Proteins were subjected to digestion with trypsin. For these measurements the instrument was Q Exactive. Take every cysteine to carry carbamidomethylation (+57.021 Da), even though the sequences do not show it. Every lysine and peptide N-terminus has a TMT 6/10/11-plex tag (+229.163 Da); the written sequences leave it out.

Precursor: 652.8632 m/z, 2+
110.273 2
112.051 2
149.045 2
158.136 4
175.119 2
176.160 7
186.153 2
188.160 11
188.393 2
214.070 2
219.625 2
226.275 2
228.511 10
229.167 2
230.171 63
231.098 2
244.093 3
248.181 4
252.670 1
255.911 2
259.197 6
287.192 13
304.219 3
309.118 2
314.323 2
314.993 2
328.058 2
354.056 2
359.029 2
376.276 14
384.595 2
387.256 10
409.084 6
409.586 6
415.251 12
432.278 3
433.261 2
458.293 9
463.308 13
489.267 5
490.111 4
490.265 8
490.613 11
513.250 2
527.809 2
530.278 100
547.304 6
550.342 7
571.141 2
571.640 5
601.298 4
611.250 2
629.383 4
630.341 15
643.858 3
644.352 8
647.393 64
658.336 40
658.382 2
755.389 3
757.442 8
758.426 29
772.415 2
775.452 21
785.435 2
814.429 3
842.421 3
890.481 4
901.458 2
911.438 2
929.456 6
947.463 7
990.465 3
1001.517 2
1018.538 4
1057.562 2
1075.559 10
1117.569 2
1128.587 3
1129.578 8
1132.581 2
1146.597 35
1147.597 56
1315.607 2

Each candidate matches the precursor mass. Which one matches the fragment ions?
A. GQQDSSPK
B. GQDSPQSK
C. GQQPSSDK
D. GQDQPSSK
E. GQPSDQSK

D fits best.

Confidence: 99%
Peak identities:
530.278 b3
647.393 y4
230.171 cleaved tag
658.336 b4
758.426 y5-NH3
775.452 y5
630.341 a4
376.276 y1
287.192 b1
463.308 y2
415.251 b2
387.256 a2
644.352 parent-NH3(2+)
757.442 y5-H2O
550.342 y3
259.197 a1
929.456 b7
629.383 y4-H2O
890.481 y6
1018.538 y7
643.858 parent-H2O(2+)
244.093 internal QD
814.429 a6
755.389 b5
842.421 b6
513.250 b3-NH3
1001.517 y7-NH3
911.438 b7-H2O
901.458 a7